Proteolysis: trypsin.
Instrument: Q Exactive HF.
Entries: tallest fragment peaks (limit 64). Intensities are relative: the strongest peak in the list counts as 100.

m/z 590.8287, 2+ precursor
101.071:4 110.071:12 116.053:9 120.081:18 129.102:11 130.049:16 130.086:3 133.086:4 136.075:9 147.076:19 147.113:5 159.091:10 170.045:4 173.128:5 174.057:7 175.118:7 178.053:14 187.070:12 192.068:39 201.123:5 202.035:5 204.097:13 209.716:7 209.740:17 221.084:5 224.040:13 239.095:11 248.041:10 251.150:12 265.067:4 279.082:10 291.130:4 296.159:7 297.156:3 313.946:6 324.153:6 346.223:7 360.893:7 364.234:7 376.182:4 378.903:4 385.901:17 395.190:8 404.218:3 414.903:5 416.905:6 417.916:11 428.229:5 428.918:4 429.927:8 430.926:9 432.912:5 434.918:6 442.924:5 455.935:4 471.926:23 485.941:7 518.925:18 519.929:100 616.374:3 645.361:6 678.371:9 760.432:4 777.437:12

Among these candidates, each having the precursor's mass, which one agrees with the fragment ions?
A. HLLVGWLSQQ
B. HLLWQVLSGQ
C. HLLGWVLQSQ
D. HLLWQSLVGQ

Option B, HLLWQVLSGQ. Count of matched b and y ions: 3 for A, 8 for B, 3 for C and 5 for D.

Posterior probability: 99%
Peak identities: [(101.071, "immonium Q"), (110.071, "immonium H"), (130.049, "y1-NH3"), (147.076, "y1"), (159.091, "immonium W"), (187.070, "y2-NH3"), (204.097, "y2"), (251.150, "b2"), (291.130, "y3"), (346.223, "b3-H2O"), (364.234, "b3"), (404.218, "y4"), (428.229, "internal LWQ"), (678.371, "b5"), (777.437, "b6")]